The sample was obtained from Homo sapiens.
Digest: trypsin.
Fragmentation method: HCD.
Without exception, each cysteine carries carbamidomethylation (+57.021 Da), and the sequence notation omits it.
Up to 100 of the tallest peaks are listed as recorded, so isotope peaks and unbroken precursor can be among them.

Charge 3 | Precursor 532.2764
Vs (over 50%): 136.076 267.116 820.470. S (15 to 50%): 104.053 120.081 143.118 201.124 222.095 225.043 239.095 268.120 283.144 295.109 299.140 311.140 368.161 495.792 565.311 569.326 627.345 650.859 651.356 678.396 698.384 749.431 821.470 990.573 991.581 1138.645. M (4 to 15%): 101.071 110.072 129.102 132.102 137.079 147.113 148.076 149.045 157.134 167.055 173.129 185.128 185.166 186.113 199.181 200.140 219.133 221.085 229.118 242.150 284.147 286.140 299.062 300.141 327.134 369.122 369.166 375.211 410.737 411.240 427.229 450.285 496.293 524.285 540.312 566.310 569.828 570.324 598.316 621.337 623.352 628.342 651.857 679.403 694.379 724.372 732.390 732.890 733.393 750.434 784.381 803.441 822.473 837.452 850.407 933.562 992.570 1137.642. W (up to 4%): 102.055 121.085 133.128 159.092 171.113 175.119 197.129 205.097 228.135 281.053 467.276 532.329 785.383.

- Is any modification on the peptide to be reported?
  No, nothing to report.

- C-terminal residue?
  The residue is lysine (K).

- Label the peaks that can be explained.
  147.113  y1 +K
450.285  y3 +RF
565.311  y4 +D
678.396  y5 +L
749.431  y6 +A
820.470  y7 +A
410.737  y7++
933.562  y8 +I
467.276  y8++
990.573  y9 +G
495.792  y9++
1137.642  y10 +F
569.326  y10++
650.859  y11++ +Y
732.390  y12++ +Y
295.109  b2 +MY
129.102  y1-H2O
803.441  y7-NH3
267.116  a2
143.118  internal GI-CO
157.134  internal IA-CO
171.113  internal GI
185.128  internal IA
201.124  internal LD-CO
205.097  internal FG
229.118  internal LD
242.150  internal GIA
283.144  internal YF-CO
299.140  internal YY-CO
311.140  internal YF
327.134  internal YY
368.161  internal YFG
104.053  Imm-M
120.081  Imm-F
136.076  Imm-Y
121.085  Imm-F isotope
137.079  Imm-Y isotope
268.120  a2 isotope
284.147  internal YF-CO isotope
300.141  internal YY-CO isotope
369.166  internal YFG isotope
411.240  y7++ isotope
496.293  y9++ isotope
566.310  y4 isotope
569.828  y10++ isotope
570.324  y10++ 2nd isotope
651.356  y11++ isotope
651.857  y11++ 2nd isotope
679.403  y5 isotope
732.890  y12++ isotope
733.393  y12++ 2nd isotope
750.434  y6 isotope
821.470  y7 isotope
822.473  y7 2nd isotope
991.581  y9 isotope
1138.645  y10 isotope

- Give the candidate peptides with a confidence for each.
  MYYFGIAALDRFK, probability 99%

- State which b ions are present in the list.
  b2.

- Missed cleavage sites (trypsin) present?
  Yes: after R11 (1 in all).

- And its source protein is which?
  CCR4-NOT transcription complex subunit 1 (CNOT1, A5YKK6), residues 950 to 962.

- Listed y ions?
  y1, y3, y4, y5, y6, y7, y8, y9, y10, y11 and y12.